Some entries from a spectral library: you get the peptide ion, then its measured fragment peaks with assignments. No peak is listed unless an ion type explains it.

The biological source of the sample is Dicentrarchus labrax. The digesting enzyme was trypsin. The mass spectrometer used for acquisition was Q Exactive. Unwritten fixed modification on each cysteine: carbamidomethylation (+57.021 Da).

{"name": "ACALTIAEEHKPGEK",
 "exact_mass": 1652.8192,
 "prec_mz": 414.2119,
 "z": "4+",
 "peakList": [[129.102,100,"y1-H2O"],[430.230,84,"y4"],[303.112,44,"b3"],[147.113,42,"y1"],[130.086,41,"y1-NH3"],[512.757,40,"y9²⁺"],[232.075,37,"b2"],[558.325,28,"y5"],[204.080,22,"a2"],[333.177,19,"y3"],[695.383,17,"y6"],[284.124,16,"internal PGE"],[499.232,16,"b5-H2O"],[468.233,16,"y8-H2O²⁺"],[412.219,13,"y4-H2O"],[345.159,13,"internal CAL"],[348.195,13,"y6²⁺"],[403.711,13,"y7-H2O²⁺"],[824.427,12,"y7"],[517.245,12,"b5"],[133.043,11,"imm(C(cam))"],[503.752,11,"y9-H2O²⁺"],[467.189,9,"internal AEEH"],[1024.505,9,"y9"],[477.238,9,"y8²⁺"],[416.196,8,"b4"]]}
Probability: 99%

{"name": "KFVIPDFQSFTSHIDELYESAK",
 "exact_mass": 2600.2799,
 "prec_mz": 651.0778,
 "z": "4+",
 "peakList": [[488.322,100,"b4"],[700.401,97,"b6"],[1067.526,47,"y9"],[305.181,42,"y3"],[358.208,37,"b3-NH3"],[954.438,34,"y8"],[460.328,25,"a4"],[814.386,25,"y14²⁺ iso1"],[357.228,24,"b3-H2O"],[597.291,20,"y5"],[201.123,20,"y2-NH3"],[375.239,19,"b3"],[218.149,19,"y2"],[839.414,18,"y7"],[813.880,18,"y14²⁺"],[488.211,13,"internal PDFQ"],[276.170,12,"b2"],[602.794,11,"y10²⁺"]]}
Probability: 99%

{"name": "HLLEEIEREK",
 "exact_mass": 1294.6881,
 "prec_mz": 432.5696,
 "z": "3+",
 "peakList": [[110.072,100,"imm(H)"],[251.150,57,"b2"],[561.299,55,"y4"],[102.055,51,"imm(E)"],[129.102,39,"y1-H2O"],[223.155,35,"a2"],[493.277,30,"b4"],[147.113,27,"y1"],[622.319,26,"b5"],[346.224,23,"b3-H2O"],[674.382,20,"y5"],[130.086,20,"y1-NH3"],[803.424,18,"y6"],[364.234,18,"b3"],[543.289,18,"y4-H2O"],[656.372,13,"y5-H2O"],[337.694,10,"y5²⁺"],[544.269,9,"y4-NH3"],[523.280,8,"y8²⁺"],[932.466,7,"y7"]]}
Probability: 99%